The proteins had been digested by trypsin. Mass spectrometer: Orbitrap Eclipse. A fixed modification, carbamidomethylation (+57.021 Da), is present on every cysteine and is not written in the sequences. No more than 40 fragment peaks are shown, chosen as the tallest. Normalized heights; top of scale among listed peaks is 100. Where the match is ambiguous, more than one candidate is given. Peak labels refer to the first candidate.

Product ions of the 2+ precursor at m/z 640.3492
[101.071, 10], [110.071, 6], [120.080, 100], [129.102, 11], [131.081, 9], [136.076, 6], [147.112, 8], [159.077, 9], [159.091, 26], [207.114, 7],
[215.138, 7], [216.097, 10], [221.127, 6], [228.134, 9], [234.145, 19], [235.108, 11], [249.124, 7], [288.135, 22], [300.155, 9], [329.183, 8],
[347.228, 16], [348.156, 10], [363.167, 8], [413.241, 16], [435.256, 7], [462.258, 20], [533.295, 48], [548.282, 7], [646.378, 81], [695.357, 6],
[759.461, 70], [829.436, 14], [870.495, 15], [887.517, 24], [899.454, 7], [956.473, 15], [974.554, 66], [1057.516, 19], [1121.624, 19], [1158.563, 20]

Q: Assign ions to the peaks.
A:
* 147.112 = y1
* 234.145 = y2
* 347.228 = y3
* 462.258 = y4
* 533.295 = y5
* 646.378 = y6
* 759.461 = y7
* 887.517 = y8
* 974.554 = y9
* 1121.624 = y10
* 159.077 = b2
* 129.102 = y1-18
* 870.495 = y8-17
* 435.256 = y8-18^2
* 288.135 = b3-18
* 131.081 = a2
* 207.114 = int. FS-28
* 216.097 = int. SQ
* 221.127 = int. TF-28
* 235.108 = int. FS
* 249.124 = int. TF
* 300.155 = int. IAD
* 329.183 = int. SQI
* 363.167 = int. FSQ
* 413.241 = int. IIAD
* 101.071 = Imm-Q
* 120.080 = Imm-F

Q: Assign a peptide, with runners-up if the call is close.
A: GTFSQIIADLSK (very strong)
Probably co-isolated: GGIEFAWTTGGFFYHTK/3 at m/z 640.31, with b3 228.134, y4 548.282, y5 695.357, y9 1057.516, y10 1158.563